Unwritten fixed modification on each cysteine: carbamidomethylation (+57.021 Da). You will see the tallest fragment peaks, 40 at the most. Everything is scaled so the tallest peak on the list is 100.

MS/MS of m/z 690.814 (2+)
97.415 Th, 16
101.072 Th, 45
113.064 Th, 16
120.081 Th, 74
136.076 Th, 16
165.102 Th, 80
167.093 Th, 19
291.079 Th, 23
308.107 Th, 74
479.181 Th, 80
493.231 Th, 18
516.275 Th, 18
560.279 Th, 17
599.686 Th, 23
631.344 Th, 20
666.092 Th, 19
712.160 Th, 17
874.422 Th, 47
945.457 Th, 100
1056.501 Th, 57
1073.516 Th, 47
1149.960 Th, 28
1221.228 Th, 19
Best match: FCQANEANEAVK [0.90]
PTMs: only the fixed ones | Elemental formula: C57H89N17O21S | Theoretical neutral mass: 1379.6140 Da | Explained intensity: 53% | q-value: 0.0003 | Neutral mass: 1379.613 Da | Order taken from the database: F1-C2, N5-E6, A7-K12
Fragment assignments: 101.072 (imm Q), 120.081 (imm F), 308.107 (b2), 631.344 (y6), 874.422 (y8), 945.457 (y9), 1056.501 (y10-NH3), 1073.516 (y10)

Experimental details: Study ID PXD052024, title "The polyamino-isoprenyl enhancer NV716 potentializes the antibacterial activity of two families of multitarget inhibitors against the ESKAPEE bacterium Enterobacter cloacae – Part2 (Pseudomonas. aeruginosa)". Organism: Pseudomonas aeruginosa BWHPSA046. Enzyme: trypsin. Acquisition instrument: Q Exactive Plus. Fragment m/z values are singly charged equivalents where a charge could be assigned, and as recorded otherwise.